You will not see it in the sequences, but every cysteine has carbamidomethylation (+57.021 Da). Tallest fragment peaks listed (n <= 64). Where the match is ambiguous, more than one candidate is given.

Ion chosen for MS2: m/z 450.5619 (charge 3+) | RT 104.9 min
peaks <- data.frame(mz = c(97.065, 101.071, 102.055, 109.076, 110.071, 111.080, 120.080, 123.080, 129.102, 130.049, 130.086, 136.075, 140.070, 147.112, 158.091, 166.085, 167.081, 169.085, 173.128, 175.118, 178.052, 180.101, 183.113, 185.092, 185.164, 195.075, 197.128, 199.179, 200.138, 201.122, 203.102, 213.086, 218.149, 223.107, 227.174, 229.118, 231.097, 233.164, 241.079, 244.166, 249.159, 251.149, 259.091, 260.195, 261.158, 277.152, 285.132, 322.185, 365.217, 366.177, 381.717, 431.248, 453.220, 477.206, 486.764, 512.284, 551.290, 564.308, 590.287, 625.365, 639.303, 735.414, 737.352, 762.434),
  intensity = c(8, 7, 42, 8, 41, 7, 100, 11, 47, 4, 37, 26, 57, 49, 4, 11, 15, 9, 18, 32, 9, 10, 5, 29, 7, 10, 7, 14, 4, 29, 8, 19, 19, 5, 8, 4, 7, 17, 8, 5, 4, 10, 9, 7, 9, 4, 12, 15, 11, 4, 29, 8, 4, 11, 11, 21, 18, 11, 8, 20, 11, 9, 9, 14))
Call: ETEEVHLFFAK [firm]
Modified residues: none
Calculated monoisotopic mass: 1348.6663 Da
Precursor mass error: -1.8 ppm
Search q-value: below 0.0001
Taxon: Mus musculus
Neutral mass: 1348.664 Da
Order not fixed by the main ion series: E1-T2
Fragment matches:
102.055: a1
110.071: H immonium
120.080: F immonium
129.102: y1-18
130.086: y1-17
147.112: y1
183.113: y3^2
200.138: y2-18
201.122: y2-17
203.102: a2
213.086: b2-18
218.149: y2
229.118: internal-EV
231.097: b2
233.164: internal-LF-28
241.079: internal-EE-18
251.149: internal-HL
259.091: internal-EE
261.158: internal-LF
365.217: y3
366.177: internal-EVH
381.717: y6^2
431.248: y7^2
486.764: y8-18^2
512.284: y4
551.290: y9-18^2
625.365: y5
762.434: y6

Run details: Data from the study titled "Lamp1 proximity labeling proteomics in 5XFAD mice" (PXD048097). organism=Mus musculus. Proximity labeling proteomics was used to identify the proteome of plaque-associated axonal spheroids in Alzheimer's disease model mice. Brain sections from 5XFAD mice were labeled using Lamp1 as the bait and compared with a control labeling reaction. Recorded for this sample: treatment: proximity labeling with Lamp1 bait. Enzymatic digestion was performed using trypsin. The mass spectrometer used was Q Exactive, with HCD as the fragmentation method.